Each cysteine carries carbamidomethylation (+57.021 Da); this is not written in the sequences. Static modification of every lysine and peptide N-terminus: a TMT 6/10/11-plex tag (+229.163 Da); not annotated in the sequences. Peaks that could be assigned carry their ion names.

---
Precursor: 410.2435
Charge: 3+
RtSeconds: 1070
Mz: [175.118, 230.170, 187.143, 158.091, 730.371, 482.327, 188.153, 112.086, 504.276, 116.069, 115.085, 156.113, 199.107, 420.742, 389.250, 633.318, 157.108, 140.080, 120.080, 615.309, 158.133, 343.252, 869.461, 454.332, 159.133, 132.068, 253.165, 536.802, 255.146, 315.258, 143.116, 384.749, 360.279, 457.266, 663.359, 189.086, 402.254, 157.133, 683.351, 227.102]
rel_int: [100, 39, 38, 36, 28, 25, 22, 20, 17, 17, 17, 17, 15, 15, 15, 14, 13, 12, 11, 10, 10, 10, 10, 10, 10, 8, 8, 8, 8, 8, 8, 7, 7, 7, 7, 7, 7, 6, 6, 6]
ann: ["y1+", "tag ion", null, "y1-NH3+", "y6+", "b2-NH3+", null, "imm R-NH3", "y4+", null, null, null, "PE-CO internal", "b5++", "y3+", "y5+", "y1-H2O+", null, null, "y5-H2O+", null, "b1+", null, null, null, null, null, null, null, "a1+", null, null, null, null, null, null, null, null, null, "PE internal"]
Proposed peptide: LRPEDTIR
Confidence: very high
Modified residues: only the fixed ones
Calculated mass: 1227.7138 Da
Precursor mass error: -4.2 ppm
Explained intensity: 58%
Observed mass: 1227.709 Da
Residues whose order the peaks leave open: T6-I7

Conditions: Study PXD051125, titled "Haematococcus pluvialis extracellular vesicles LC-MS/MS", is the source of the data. The study profiles the proteins of extracellular vesicles isolated from the culture medium of the microalga Haematococcus pluvialis at three growth stages (green vegetative motile, green nonmotile, red nonmotile cyst), grown under high light and sodium acetate stress. Two biological replicates per stage were TMT-labelled, pooled, and fractionated by HPLC before LC-MS/MS. Sample conditions: organism: Haematococcus pluvialis; material: extracellular vesicles from culture medium; treatment: high light (350 µmol/m2/s) and sodium acetate (45 mM) stress; extract: exosome protein extraction kit, tryptic peptides; method: TMT labelling, HPLC fractionation, LC-MS/MS. Protein digestion was performed with trypsin.